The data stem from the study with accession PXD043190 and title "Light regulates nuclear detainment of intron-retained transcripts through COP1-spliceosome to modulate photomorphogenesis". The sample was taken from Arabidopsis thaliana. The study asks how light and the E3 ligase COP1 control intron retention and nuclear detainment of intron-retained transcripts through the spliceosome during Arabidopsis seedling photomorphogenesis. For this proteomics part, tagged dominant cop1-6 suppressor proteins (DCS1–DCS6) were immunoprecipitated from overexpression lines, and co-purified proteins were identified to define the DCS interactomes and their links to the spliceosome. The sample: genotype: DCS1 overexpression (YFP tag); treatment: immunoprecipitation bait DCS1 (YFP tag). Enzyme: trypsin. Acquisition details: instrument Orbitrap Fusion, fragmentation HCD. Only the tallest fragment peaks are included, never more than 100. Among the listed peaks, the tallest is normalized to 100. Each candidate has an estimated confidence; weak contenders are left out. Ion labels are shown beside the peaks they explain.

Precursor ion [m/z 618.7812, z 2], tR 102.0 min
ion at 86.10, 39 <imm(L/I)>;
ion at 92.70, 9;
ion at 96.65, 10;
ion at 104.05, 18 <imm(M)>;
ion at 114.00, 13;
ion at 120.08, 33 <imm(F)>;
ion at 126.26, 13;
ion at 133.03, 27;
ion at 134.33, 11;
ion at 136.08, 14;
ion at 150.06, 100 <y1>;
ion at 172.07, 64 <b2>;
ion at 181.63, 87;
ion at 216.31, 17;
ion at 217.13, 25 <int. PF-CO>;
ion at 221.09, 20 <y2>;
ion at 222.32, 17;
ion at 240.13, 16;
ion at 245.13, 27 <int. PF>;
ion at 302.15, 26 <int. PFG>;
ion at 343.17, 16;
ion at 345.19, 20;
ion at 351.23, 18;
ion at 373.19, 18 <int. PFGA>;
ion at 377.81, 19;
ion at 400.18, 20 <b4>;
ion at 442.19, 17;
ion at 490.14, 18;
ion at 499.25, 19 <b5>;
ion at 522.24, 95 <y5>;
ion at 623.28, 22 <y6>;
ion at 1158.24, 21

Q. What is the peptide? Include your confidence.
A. GNIDVDTPFGAM, 99%

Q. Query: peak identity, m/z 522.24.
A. m/z 522.24 is assigned as y5, that is, the last 5 residues (PFGAM), charge 1+.

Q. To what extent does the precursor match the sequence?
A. The m/z should be 618.7819 in theory, so the error is -1.1 ppm.

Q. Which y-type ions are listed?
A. y1, y2, y5 and y6.